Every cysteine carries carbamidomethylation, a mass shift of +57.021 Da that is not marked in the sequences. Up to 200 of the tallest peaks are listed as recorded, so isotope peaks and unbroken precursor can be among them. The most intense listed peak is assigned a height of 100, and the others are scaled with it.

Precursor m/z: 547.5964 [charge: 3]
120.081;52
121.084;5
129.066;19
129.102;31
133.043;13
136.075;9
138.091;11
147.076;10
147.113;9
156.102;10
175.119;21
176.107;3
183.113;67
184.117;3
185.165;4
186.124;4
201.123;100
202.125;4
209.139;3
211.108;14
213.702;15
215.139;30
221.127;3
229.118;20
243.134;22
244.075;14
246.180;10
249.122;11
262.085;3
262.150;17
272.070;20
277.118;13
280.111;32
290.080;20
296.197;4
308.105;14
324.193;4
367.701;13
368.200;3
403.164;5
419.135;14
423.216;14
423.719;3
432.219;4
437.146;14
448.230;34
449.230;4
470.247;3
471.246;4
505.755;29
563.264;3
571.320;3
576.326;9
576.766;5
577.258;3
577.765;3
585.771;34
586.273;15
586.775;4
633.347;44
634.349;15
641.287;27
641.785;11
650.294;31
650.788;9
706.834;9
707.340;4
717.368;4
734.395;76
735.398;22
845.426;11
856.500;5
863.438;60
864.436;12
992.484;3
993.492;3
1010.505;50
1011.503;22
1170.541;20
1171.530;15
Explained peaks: y1 (175.12), y2 (262.15), y3 (448.23), y4 (576.33), y5 (633.35), y6 (734.40), y6^2+ (367.70), y7 (863.44), y7^2+ (432.22), y8 (1010.51), y8^2+ (505.76), y9 (1170.54), y9^2+ (585.77), y10^2+ (650.29), y11^2+ (706.83), b2 (229.12), b4 (471.25), y6-17 (717.37), y7-18 (845.43), y7-18^2+ (423.22), y9-18^2+ (576.77), y9-17^2+ (577.26), y10-18^2+ (641.29), b2-18 (211.11), b3-18 (324.19), a2 (201.12), int(GK) (186.12), int(IE-28) (215.14), int(IE) (243.13), int(FE-28) (249.12), int(EC-28) (262.09), int(EC-18) (272.07), int(FE) (277.12), int(CF-28) (280.11), int(EC) (290.08), int(CF) (308.11), int(IEC) (403.16), int(ECF-18) (419.14), int(ECF) (437.15), F immonium (120.08), C(cam) immonium (133.04), F immonium M+1 (121.08), a2 M+1 (202.13), y6^2+ M+1 (368.20), y7-18^2+ M+1 (423.72), y3 M+1 (449.23), y9^2+ M+1 (586.27), y9^2+ M+2 (586.78), y5 M+1 (634.35), y10-18^2+ M+1 (641.79), y11^2+ M+1 (707.34), y6 M+1 (735.40), y7 M+1 (864.44), y8 M+1 (1011.50)
Interpretation: EVIECFETGKWSR, 0.99
PTMs: only the fixed ones | Calculated monoisotopic mass: 1639.7664 Da | Precursor error: +0.6 ppm | Share of listed intensity explained: 79% | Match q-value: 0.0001 | Measured neutral mass: 1639.767 Da | Residues the ladder does not order: E1-V2

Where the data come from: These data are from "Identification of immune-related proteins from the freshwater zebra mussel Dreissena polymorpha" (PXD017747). Sample origin: Dreissena polymorpha. Proteins were proteolysed with trypsin. Run on Q Exactive HF.